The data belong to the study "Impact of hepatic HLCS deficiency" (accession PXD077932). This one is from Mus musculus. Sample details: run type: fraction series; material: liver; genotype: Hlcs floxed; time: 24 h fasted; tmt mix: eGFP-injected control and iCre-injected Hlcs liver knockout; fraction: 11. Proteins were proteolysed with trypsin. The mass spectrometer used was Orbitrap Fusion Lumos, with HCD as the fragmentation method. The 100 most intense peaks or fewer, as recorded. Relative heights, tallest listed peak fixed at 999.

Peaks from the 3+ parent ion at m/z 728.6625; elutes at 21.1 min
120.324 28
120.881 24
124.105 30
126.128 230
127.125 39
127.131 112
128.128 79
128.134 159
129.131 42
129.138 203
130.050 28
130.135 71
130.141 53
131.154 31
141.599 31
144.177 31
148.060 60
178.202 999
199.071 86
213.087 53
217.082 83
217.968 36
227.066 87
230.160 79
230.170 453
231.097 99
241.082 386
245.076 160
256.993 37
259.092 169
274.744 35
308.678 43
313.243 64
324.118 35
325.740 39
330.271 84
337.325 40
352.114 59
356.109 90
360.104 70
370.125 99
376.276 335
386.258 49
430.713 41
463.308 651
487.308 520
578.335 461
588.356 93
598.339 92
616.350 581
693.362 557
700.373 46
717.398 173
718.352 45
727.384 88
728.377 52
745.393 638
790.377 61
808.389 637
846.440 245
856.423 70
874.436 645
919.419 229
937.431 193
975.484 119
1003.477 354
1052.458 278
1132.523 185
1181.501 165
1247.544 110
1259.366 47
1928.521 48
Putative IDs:
1. K(tmt)EEEEEEDEDDDSK(tmt) | 0.98
Calculated monoisotopic mass: 2182.9643 Da
Organism: Mus musculus
Precursor neutral mass: 2182.966 Da
Stretches of unproven order: K1-E2
Interpreted peaks: [(463.31, "y2+"), (874.44, "b5+"), (745.39, "b4+"), (808.39, "y5+"), (616.35, "b3+"), (693.36, "y4+"), (487.31, "b2+"), (578.34, "y3+"), (230.17, "intact tag"), (241.08, "internal EE-H2O"), (1003.48, "b6+"), (376.28, "y1+"), (1052.46, "y7+"), (846.44, "a5+"), (126.13, "tag reporter"), (919.42, "y6-H2O+"), (129.14, "tag reporter"), (937.43, "y6+"), (1132.52, "b7+"), (717.40, "a4+"), (259.09, "internal EE"), (1181.50, "y8+"), (245.08, "internal ED"), (128.13, "tag reporter"), (975.48, "a6+"), (127.13, "tag reporter"), (1247.54, "b8+"), (231.10, "internal EE-CO"), (588.36, "a3+"), (598.34, "b3-H2O+"), (227.07, "internal ED-H2O"), (330.27, "a1+"), (217.08, "internal ED-CO"), (128.13, "tag reporter"), (130.14, "tag reporter"), (360.10, "internal DED"), (856.42, "b5-H2O+"), (790.38, "y5-H2O+"), (130.14, "tag reporter"), (308.68, "b3++"), (129.13, "tag reporter"), (127.13, "tag reporter")]